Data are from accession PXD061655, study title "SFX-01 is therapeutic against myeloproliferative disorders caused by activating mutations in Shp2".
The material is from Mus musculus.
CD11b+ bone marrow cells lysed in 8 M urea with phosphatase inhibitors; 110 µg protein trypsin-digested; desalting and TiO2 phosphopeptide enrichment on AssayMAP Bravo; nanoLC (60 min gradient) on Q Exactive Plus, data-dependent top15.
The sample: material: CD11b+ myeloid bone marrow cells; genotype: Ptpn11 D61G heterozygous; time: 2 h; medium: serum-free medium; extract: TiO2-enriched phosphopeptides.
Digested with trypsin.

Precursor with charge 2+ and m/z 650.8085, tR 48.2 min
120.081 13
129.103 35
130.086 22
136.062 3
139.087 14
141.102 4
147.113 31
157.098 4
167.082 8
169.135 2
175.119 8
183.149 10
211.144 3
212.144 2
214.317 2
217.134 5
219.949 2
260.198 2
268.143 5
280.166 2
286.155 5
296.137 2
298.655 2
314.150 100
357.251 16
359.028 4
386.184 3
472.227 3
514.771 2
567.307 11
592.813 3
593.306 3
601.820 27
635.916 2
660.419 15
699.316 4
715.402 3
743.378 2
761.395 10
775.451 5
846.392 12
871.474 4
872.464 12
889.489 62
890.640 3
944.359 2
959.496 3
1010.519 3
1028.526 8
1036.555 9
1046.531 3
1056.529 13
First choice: S[+79.9663]PFNDRFPLK (prob. 99%)
PTMs: phosphorylation on S1 | Calculated mass: 1299.6013 Da | Mass error: +0.9 ppm | Intensity explained: 79% | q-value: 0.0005 | From protein: Pre-mRNA cleavage complex 2 protein Pcf11 (Pcf11, G3X9Z4) | Residues: 705-714
Annotation: y(1) (147.113) | y(2) (260.198) | y(3) (357.251) | y(5) (660.419) | y(6) (775.451) | y(7) (889.489) | y(8) (1036.555) | y(9)^2+ (567.307) | b(7) (944.359) | y(1)-H2O (129.103) | y(1)-NH3 (130.086) | y(7)-H2O (871.474) | y(7)-NH3 (872.464) | b(2)-H3PO4 (167.082) | b(3)-H3PO4 (314.150) | b(6)-H3PO4 (699.316) | b(7)-H3PO4 (846.392) | b(8)-H3PO4^2+ (472.227) | b(9)-H3PO4 (1056.529) | parent-H3PO4^2+ (601.820) | int(PL-CO) (183.149) | int(PL) (211.144) | Imm-F (120.081)